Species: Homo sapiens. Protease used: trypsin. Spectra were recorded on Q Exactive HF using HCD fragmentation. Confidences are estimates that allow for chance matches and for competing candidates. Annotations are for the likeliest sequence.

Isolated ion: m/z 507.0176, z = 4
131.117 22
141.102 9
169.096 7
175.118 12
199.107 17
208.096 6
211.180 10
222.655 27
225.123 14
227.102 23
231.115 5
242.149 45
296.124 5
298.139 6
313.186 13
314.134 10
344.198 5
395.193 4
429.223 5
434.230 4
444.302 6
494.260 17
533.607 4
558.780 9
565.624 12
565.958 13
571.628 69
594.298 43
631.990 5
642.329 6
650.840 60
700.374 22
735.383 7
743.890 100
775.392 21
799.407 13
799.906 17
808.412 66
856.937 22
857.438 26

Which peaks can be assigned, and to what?
ion	m/z
y1	175.118
y3	444.302
y3^2+	222.655
y5^2+	344.198
y7^2+	494.260
y8^2+	558.780
y9^2+	594.298
y10^2+	650.840
y10^3+	434.230
y11^2+	700.374
y12^2+	743.890
y13^2+	808.412
y14^2+	856.937
y14^3+	571.628
b2	242.149
b3	313.186
y10-17^2+	642.329
y12-17^2+	735.383
y13-18^2+	799.407
y13-17^2+	799.906
b2-17	225.123
AP-28 internal	141.102
AP internal	169.096
PE-28 internal	199.107
PE internal	227.102
PES-18 internal	296.124
APE internal	298.139
PES internal	314.134
y14^2+ M+1	857.438

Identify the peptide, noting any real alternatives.
LQAPESVLAEHYQDLRR
Confidence: almost certain, 99%

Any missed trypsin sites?
1 skipped, after R16.

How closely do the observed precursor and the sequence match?
By calculation the m/z is 507.0183, which means an error of -1.3 ppm.

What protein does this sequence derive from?
Nucleoside diphosphate kinase, mitochondrial (NME4, O00746), residues 74 to 90.